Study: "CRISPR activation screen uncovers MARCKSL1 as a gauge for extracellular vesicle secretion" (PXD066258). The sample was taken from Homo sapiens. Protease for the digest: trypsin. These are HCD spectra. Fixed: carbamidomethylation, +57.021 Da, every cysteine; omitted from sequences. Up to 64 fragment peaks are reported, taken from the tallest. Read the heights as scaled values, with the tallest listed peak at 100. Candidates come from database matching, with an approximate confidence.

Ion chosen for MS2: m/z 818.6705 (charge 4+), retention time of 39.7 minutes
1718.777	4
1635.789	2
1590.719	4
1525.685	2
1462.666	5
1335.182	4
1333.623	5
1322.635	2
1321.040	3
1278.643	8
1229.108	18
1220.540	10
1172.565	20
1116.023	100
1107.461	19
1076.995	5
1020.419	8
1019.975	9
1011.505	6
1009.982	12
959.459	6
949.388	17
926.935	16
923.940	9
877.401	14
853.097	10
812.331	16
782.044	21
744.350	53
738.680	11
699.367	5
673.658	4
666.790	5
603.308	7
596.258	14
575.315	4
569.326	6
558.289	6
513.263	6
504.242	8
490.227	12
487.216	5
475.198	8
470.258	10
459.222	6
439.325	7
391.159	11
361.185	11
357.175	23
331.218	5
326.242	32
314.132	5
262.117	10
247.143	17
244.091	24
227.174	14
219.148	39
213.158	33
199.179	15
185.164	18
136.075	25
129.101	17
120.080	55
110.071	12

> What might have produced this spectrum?
1) VFNELLVLLPDTAKQQELLSAHTDFCNR | very high

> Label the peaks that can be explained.
110.071 imm. H, 120.080 imm. F, 185.164 int. LV-28, 199.179 int. LL-28, 213.158 int. LV, 219.148 a2, 227.174 int. LL, 244.091 int. NE, 247.143 b2, 262.117 int. FN, 314.132 int. PDT, 326.242 int. LLV, 357.175 int. NEL, 361.185 b3, 391.159 int. FNE, 439.325 int. LLVL, 470.258 int. NELL, 475.198 y7^2, 490.227 b4, 504.242 int. FNEL, 513.263 int. PDTAK, 575.315 a5, 596.258 y4, 603.308 b5, 673.658 y17^3, 699.367 b6-17, 744.350 y19^3, 782.044 y20^3, 812.331 y6, 923.940 y15^2, 949.388 y7, 959.459 y16^2, 1009.982 y17^2, 1020.419 y8, 1107.461 y9, 1116.023 y19^2, 1172.565 y20^2, 1220.540 y10, 1229.108 y21^2, 1278.643 y22^2, 1333.623 y11, 1335.182 y23^2, 1462.666 y12, 1590.719 y13, 1718.777 y14